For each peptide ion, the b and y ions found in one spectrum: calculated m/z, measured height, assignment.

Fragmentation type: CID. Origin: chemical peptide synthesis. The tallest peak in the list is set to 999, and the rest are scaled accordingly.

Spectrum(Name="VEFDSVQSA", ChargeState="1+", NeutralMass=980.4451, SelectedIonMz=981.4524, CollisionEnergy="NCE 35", peaks=[(305.146, 50, "y3"), (376.187, 30, "b3"), (404.214, 30, "y4"), (491.214, 220, "b4"), (578.246, 230, "b5"), (606.273, 30, "y6"), (677.314, 859, "b6"), (753.341, 240, "y7"), (805.373, 999, "b7"), (882.384, 10, "y8"), (892.405, 649, "b8")])

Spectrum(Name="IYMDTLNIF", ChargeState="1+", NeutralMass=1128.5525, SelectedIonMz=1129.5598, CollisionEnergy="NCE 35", peaks=[(523.222, 30, "b4"), (624.270, 40, "b5"), (737.354, 120, "b6"), (851.397, 200, "b7"), (853.412, 20, "y7"), (964.481, 999, "b8")])

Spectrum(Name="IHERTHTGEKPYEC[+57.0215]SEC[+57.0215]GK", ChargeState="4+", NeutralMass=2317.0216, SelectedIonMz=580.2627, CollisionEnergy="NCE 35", peaks=[(251.150, 114, "b2"), (364.165, 63, "y3"), (370.639, 13, "y6^2"), (380.193, 38, "b3"), (387.704, 51, "b6^2"), (429.558, 25, "b11^3"), (438.228, 38, "b7^2"), (466.738, 25, "b8^2"), (483.913, 38, "b12^3"), (493.208, 13, "y4"), (515.550, 25, "y13^3"), (516.692, 13, "y8^2"), (526.927, 76, "b13^3"), (531.260, 51, "b9^2"), (536.294, 25, "b4"), (561.236, 51, "y14^3"), (565.218, 177, "y9^2"), (595.307, 25, "b10^2"), (609.281, 25, "b15^3"), (629.266, 25, "y10^2"), (637.342, 25, "b5"), (646.953, 89, "y16^3"), (652.295, 51, "b16^3"), (689.967, 999, "y17^3"), (693.787, 25, "y11^2"), (705.639, 25, "b17^3"), (722.298, 114, "y12^2"), (725.365, 101, "b12^2"), (735.653, 316, "y18^3"), (740.270, 126, "y6"), (772.821, 177, "y13^2"), (774.401, 38, "b6"), (869.313, 51, "y7"), (969.925, 13, "y16^2"), (977.939, 13, "b16^2"), (1129.429, 51, "y9")])

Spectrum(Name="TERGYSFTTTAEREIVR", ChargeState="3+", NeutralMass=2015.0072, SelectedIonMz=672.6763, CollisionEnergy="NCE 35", peaks=[(231.098, 20, "b2"), (274.187, 20, "y2"), (336.711, 200, "y5^2"), (387.199, 150, "b3"), (436.751, 30, "y7^2"), (444.220, 10, "b4"), (471.719, 10, "b8^2"), (487.275, 20, "y8^2"), (516.314, 80, "y4"), (537.799, 30, "y9^2"), (572.767, 10, "b10^2"), (588.323, 50, "y10^2"), (607.283, 30, "b5"), (608.286, 20, "b11^2"), (661.857, 40, "y11^2"), (694.315, 40, "b6"), (705.373, 160, "y12^2"), (750.857, 40, "b13^2"), (786.904, 70, "y13^2"), (801.458, 110, "y6"), (815.379, 999, "b14^2"), (841.384, 100, "b7"), (872.495, 350, "y7"), (921.455, 659, "b16^2"), (942.432, 70, "b8"), (957.987, 60, "y16^2"), (1043.479, 20, "b9"), (1344.607, 60, "b12")])

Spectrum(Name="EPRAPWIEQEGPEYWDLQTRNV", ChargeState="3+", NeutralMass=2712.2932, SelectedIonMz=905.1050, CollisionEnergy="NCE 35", peaks=[(309.172, 23, "y5^2"), (369.190, 23, "b6^2"), (383.204, 23, "b3"), (388.230, 149, "y3"), (423.227, 23, "y7^2"), (425.732, 115, "b7^2"), (454.241, 115, "b4"), (489.278, 563, "y4"), (490.253, 115, "b8^2"), (516.267, 92, "y8^2"), (551.294, 46, "b5"), (554.283, 103, "b9^2"), (597.799, 103, "y9^2"), (617.337, 574, "y5"), (618.804, 367, "b10^2"), (647.315, 92, "b11^2"), (662.320, 11, "y10^2"), (710.846, 631, "y11^2"), (730.421, 310, "y6"), (737.373, 103, "b6"), (739.357, 482, "y12^2"), (760.362, 344, "b13^2"), (803.878, 276, "y13^2"), (841.894, 402, "b14^2"), (845.448, 827, "y7"), (850.457, 643, "b7"), (867.908, 253, "y14^2"), (932.429, 195, "y15^2"), (934.934, 631, "b15^2"), (979.500, 138, "b8"), (988.971, 126, "y16^2"), (992.447, 172, "b16^2"), (1031.527, 677, "y8"), (1048.989, 471, "b17^2"), (1082.011, 57, "y17^2"), (1107.558, 184, "b9"), (1113.019, 574, "b18^2"), (1130.537, 195, "y18^2"), (1163.542, 448, "b19^2"), (1166.056, 23, "y19^2"), (1194.590, 367, "y9"), (1236.601, 310, "b10"), (1241.593, 999, "b20^2"), (1244.106, 23, "y20^2"), (1292.633, 149, "y21^2"), (1293.622, 207, "b11"), (1323.633, 46, "y10"), (1390.675, 34, "b12"), (1420.686, 184, "y11"), (1477.707, 218, "y12"), (1606.750, 57, "y13"), (1734.808, 11, "y14")])

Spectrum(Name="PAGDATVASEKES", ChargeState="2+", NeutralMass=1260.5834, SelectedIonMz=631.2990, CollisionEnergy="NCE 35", peaks=[(226.119, 30, "b3"), (341.146, 250, "b4"), (363.187, 60, "y3"), (412.183, 80, "b5"), (425.711, 20, "y8^2"), (492.230, 70, "y4"), (513.230, 50, "b6"), (514.256, 20, "b11^2"), (547.254, 10, "y11^2"), (579.262, 999, "y5"), (582.773, 30, "y12^2"), (612.299, 130, "b7"), (650.299, 280, "y6"), (683.336, 120, "b8"), (749.368, 160, "y7"), (770.368, 30, "b9"), (850.415, 160, "y8"), (899.411, 130, "b10"), (921.452, 160, "y9"), (1027.505, 140, "b11"), (1036.479, 30, "y10"), (1093.501, 230, "y11"), (1164.538, 80, "y12")])

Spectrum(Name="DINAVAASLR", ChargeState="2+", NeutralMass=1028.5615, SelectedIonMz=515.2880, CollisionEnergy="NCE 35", peaks=[(175.119, 160, "y1"), (229.118, 180, "b2"), (288.203, 220, "y2"), (343.161, 220, "b3"), (344.211, 30, "y7^2"), (375.235, 519, "y3"), (401.233, 170, "y8^2"), (414.198, 999, "b4"), (446.272, 769, "y4"), (457.775, 30, "y9^2"), (584.304, 529, "b6"), (616.378, 969, "y6"), (655.341, 350, "b7"), (687.415, 240, "y7"), (742.373, 160, "b8"), (801.458, 689, "y8"), (855.457, 70, "b9")])

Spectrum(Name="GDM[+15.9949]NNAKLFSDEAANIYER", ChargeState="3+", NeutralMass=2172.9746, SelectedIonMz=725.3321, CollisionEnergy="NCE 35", peaks=[(304.162, 250, "y2"), (383.198, 219, "y6^2"), (467.225, 874, "y3"), (483.238, 94, "y8^2"), (504.234, 125, "b9^2"), (540.751, 62, "y9^2"), (548.177, 94, "b5"), (580.309, 219, "y4"), (584.267, 250, "y10^2"), (605.264, 250, "b11^2"), (619.214, 62, "b6"), (657.802, 125, "y11^2"), (669.785, 219, "b12^2"), (694.352, 999, "y5"), (705.304, 749, "b13^2"), (714.344, 562, "y12^2"), (740.822, 281, "b14^2"), (747.309, 62, "b7"), (765.389, 812, "y6"), (778.391, 31, "y13^2"), (797.844, 156, "b15^2"), (813.910, 125, "y14^2"), (836.426, 468, "y7"), (854.386, 749, "b16^2"), (860.393, 62, "b8"), (870.931, 94, "y15^2"), (927.953, 187, "y16^2"), (935.917, 312, "b17^2"), (965.469, 125, "y8"), (1000.439, 343, "b18^2"), (1001.470, 187, "y17^2"), (1007.461, 156, "b9"), (1080.496, 62, "y9"), (1094.494, 62, "b10"), (1167.528, 62, "y10")])

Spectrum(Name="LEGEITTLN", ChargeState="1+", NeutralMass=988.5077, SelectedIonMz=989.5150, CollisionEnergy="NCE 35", peaks=[(429.198, 70, "b4"), (448.240, 90, "y4"), (542.282, 90, "b5"), (561.324, 50, "y5"), (643.330, 120, "b6"), (690.367, 50, "y6"), (744.377, 440, "b7"), (747.388, 60, "y7"), (857.461, 999, "b8"), (876.431, 20, "y8")])

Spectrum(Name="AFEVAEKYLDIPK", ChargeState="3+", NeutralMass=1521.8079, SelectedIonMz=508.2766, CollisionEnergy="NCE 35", peaks=[(219.113, 70, "b2"), (244.166, 10, "y2"), (348.155, 30, "b3"), (357.250, 30, "y3"), (438.763, 10, "y7^2"), (447.224, 20, "b4"), (469.735, 10, "b8^2"), (472.277, 50, "y4"), (538.803, 70, "y9^2"), (583.790, 20, "b10^2"), (585.361, 40, "y5"), (588.337, 180, "y10^2"), (647.304, 10, "b6"), (652.858, 999, "y11^2"), (726.393, 100, "y12^2"), (748.424, 20, "y6"), (775.398, 10, "b7"), (938.462, 10, "b8")])

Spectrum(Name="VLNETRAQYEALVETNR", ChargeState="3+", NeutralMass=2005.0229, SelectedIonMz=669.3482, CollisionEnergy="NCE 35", peaks=[(213.160, 30, "b2"), (289.162, 80, "y2"), (309.664, 20, "y5^2"), (357.201, 20, "b6^2"), (366.206, 30, "y6^2"), (390.210, 250, "y3"), (401.725, 10, "y7^2"), (456.245, 50, "b4"), (519.252, 779, "y4"), (538.280, 110, "b9^2"), (547.777, 30, "y9^2"), (557.293, 20, "b5"), (602.801, 310, "b10^2"), (611.807, 10, "y10^2"), (618.321, 839, "y5"), (638.320, 589, "b11^2"), (694.862, 999, "b12^2"), (713.394, 40, "b6"), (725.376, 40, "y12^2"), (731.405, 240, "y6"), (744.396, 799, "b13^2"), (775.900, 110, "y13^2"), (784.431, 30, "b7"), (802.442, 180, "y7"), (808.918, 350, "b14^2"), (840.421, 70, "y14^2"), (859.441, 230, "b15^2"), (897.442, 629, "y15^2"), (912.490, 90, "b8"), (916.463, 30, "b16^2"), (931.484, 70, "y8"), (953.984, 40, "y16^2"), (1075.553, 30, "b9"), (1094.548, 40, "y9"), (1204.596, 30, "b10"), (1275.633, 60, "b11"), (1388.717, 20, "b12")])

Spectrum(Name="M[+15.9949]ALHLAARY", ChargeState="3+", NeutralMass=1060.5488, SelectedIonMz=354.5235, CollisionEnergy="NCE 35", peaks=[(182.081, 50, "y1"), (205.113, 10, "y3^2"), (219.080, 60, "b2"), (235.115, 40, "b4^2"), (240.632, 20, "y4^2"), (291.657, 110, "b5^2"), (297.174, 460, "y5^2"), (327.176, 939, "b6^2"), (332.164, 60, "b3"), (338.182, 40, "y2"), (365.703, 240, "y6^2"), (409.219, 519, "y3"), (422.245, 999, "y7^2"), (440.745, 40, "b8^2"), (457.764, 440, "y8^2"), (469.223, 200, "b4"), (480.257, 490, "y4"), (593.341, 110, "y5")])